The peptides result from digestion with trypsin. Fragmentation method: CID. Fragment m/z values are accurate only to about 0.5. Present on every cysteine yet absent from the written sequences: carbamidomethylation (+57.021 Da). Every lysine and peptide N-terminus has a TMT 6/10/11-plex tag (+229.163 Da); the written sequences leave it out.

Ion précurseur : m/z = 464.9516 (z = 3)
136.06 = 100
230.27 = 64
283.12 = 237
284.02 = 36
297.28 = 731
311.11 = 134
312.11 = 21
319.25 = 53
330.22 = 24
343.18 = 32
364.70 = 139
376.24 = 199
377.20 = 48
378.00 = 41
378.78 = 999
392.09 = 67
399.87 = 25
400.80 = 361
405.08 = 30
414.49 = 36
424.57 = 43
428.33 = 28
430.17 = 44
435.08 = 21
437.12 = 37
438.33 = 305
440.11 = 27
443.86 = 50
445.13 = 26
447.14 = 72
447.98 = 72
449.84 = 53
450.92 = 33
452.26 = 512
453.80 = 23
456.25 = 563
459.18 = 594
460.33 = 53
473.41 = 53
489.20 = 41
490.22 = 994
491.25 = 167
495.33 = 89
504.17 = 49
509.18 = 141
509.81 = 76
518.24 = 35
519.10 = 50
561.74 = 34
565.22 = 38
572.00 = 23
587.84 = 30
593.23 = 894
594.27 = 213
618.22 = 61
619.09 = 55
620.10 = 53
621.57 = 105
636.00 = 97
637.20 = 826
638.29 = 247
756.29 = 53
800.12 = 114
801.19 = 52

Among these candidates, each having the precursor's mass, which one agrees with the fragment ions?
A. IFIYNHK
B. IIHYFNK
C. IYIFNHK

The answer is B. The b and y ion matches total 5 for A, 14 for B and 5 for C.

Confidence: secure
Fragment matches:
376.24: y1
490.22: y2
637.20: y3
800.12: y4
400.80: y4++
343.18: b1
456.25: b2
593.23: b3
297.28: b3++
756.29: b4
378.78: b4++
452.26: b5++
509.18: b6++
459.18: precursor-H2O+++
136.06: imm. Y
377.20: y1 isotope
491.25: y2 isotope
594.27: b3 isotope
638.29: y3 isotope
801.19: y4 isotope